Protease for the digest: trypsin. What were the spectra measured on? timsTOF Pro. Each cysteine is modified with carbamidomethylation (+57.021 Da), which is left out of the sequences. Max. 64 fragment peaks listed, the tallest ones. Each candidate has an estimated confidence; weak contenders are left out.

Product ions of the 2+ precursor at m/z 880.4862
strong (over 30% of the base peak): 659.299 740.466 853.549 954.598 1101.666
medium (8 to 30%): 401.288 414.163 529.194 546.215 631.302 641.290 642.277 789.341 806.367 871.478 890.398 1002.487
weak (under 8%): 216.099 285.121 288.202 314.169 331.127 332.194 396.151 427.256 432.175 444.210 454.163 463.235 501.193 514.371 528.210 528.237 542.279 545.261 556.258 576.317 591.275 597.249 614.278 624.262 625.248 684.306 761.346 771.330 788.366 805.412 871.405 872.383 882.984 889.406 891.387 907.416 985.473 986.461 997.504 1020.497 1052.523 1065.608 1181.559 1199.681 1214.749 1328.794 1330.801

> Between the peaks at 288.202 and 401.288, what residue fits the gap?
The spacing comes out at 113.086. That corresponds to leucine or isoleucine (L/I), residue mass 113.084.

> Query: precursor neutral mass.
1758.958 Da, i.e. (m/z − 1.00728) × 2.

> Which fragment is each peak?
288.202	y2
401.288	y3
514.371	y4
740.466	y6
853.549	y7
954.598	y8
1101.666	y9
1214.749	y10
1328.794	y11
216.099	b2
432.175	b4
546.215	b5
659.299	b6
806.367	b7
907.416	b8
1020.497	b9
285.121	b3-H2O
414.163	b4-H2O
528.210	b5-H2O
529.194	b5-NH3
641.290	b6-H2O
642.277	b6-NH3
789.341	b7-NH3
889.406	b8-H2O
1002.487	b9-H2O
631.302	a6
871.478	precursor-H2O++
331.127	int. SEN
444.210	int. SENL

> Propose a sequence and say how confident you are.
NTSENLFTLPEIIIR
P(correct): 99%

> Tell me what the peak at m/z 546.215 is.
The peak at m/z 546.215 belongs to b5, i.e. the first 5 residues (NTSEN), charge 1+.

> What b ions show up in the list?
b2, b4, b5, b6, b7, b8 and b9.

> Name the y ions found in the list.
y2, y3, y4, y6, y7, y8, y9, y10 and y11.

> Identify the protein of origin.
Uncharacterized protein (EDS130_LOCUS14751, A0A814GM73, Adineta ricciae), residues 214 to 228; it is shared, with other genes numbering 4.